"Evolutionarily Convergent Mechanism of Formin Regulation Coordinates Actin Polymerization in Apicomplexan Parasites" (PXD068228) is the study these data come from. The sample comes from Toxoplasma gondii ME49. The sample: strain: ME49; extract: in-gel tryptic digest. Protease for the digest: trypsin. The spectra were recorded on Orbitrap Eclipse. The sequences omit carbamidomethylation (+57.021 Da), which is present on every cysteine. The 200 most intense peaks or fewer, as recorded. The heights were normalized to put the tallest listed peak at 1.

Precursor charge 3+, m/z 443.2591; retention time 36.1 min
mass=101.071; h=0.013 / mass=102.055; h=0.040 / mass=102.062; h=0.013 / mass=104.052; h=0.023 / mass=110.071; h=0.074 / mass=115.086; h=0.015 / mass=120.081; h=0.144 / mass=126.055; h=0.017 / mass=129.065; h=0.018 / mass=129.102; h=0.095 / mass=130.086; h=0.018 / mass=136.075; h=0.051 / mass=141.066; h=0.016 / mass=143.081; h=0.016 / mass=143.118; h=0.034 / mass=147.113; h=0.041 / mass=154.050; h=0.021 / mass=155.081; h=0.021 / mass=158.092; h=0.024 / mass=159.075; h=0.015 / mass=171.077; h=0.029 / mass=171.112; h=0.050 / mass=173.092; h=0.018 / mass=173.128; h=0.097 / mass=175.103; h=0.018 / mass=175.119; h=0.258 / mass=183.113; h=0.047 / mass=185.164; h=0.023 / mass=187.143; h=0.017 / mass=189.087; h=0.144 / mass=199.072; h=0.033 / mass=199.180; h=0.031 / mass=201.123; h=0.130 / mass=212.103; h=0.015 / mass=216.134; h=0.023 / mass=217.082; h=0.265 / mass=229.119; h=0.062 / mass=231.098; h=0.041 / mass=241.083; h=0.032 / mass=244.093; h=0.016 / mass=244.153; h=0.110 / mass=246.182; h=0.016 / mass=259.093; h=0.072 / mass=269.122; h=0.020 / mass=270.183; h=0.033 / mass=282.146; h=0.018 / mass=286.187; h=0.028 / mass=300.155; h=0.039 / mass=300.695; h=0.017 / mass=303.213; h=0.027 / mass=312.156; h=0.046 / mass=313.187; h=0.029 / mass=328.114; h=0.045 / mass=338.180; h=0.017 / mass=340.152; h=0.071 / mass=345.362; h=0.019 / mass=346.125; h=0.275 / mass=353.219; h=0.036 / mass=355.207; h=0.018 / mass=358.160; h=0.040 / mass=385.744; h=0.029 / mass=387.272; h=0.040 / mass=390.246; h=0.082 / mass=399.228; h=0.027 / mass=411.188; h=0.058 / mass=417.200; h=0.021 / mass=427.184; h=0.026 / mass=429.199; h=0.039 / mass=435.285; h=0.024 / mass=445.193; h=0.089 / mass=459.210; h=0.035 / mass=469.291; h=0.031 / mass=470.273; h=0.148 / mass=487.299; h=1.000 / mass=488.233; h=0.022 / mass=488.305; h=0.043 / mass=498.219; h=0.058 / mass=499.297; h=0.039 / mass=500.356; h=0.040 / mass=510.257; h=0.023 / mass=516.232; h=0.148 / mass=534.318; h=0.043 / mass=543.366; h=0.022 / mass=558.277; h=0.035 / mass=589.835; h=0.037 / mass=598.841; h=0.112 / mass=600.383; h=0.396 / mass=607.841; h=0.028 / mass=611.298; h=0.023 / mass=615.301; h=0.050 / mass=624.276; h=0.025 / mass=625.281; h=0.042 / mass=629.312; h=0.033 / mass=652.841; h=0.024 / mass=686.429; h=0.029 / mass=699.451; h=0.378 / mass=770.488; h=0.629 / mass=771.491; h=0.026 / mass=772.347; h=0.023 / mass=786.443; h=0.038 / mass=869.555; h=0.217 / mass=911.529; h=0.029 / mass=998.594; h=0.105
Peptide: ISEEVAVIPSKR (prob. 0.99)
Elemental formula: C58H102N16O19
Precursor error: +3.6 ppm
Intensity explained: 76%
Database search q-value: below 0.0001
From protein: Ribosomal protein RPS17 (RPS17, A0A125YWE8)
Residues: 34-45
Organism: Toxoplasma gondii
Residues whose order the peaks leave open: none
Peak labels: 175.119 -> y1, 303.213 -> y2, 390.246 -> y3, 487.299 -> y4, 244.153 -> y4++, 600.383 -> y5, 300.695 -> y5++, 699.451 -> y6, 770.488 -> y7, 385.744 -> y7++, 869.555 -> y8, 435.285 -> y8++, 998.594 -> y9, 607.841 -> y11++, 201.123 -> b2, 459.210 -> b4, 558.277 -> b5, 629.312 -> b6, 158.092 -> y1-NH3, 286.187 -> y2-NH3, 469.291 -> y4-H2O, 470.273 -> y4-NH3, 598.841 -> y11-H2O++, 183.113 -> b2-H2O, 312.156 -> b3-H2O, 611.298 -> b6-H2O, 173.128 -> a2, 143.118 -> int. VA-CO, 171.112 -> int. VA, 189.087 -> int. SE-CO, 199.072 -> int. SE-H2O, 216.134 -> int. SK, 217.082 -> int. SE, 229.119 -> int. EV, 231.098 -> int. EE-CO, 241.083 -> int. EE-H2O, 259.093 -> int. EE, 270.183 -> int. VAV, 282.146 -> int. EVA-H2O, 300.155 -> int. EVA, 313.187 -> int. PSK, 328.114 -> int. SEE-H2O, 340.152 -> int. EEV-H2O, 346.125 -> int. SEE, 358.160 -> int. EEV, 429.199 -> int. EEVA, 445.193 -> int. SEEV, 102.055 -> immonium E, 488.305 -> y4 isotope, 771.491 -> y7 isotope